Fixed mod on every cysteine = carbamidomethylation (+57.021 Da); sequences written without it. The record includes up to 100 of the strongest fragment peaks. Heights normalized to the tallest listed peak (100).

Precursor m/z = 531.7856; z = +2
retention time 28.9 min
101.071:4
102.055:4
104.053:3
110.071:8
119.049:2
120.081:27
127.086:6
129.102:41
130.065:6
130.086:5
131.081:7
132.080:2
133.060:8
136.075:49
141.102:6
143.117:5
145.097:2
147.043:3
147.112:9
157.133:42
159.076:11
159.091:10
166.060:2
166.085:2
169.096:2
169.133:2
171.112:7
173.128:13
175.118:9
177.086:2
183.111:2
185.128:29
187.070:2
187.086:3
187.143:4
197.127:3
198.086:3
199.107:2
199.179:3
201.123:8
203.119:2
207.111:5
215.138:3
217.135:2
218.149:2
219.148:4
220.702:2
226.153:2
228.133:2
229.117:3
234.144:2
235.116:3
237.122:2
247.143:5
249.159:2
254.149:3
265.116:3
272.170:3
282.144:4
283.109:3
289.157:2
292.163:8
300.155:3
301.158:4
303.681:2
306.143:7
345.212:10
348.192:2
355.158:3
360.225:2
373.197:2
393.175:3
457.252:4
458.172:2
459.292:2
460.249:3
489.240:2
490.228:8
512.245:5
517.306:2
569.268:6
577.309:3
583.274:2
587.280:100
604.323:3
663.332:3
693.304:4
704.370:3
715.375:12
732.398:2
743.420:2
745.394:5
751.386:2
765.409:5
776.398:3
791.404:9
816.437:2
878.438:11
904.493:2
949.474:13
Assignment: SALSNMVAAAK
Confidence: 90%
Close rivals: nothing close
PTMs: none
Calculated mass: 1061.5539 Da
Explained intensity: 16%
Precursor neutral mass: 1061.557 Da
Peak labels: y1-18 129.102; b2 159.076; y8 791.404; y1 147.112; y2-17 201.123; a2 131.081; y1-17 130.086; immonium M 104.053; y7 704.370; b3-18 254.149; y9 904.493; y4 360.225; y2 218.149; y5 459.292

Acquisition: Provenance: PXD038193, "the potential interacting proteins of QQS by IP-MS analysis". Species: Arabidopsis thaliana. Sample details: material: anthers; time: flower stage 12-15; genotype: QQS overexpression (35S:QQS-Flag); extract: anti-FLAG immunoprecipitation. Cleaved with trypsin. These are HCD spectra acquired on LTQ.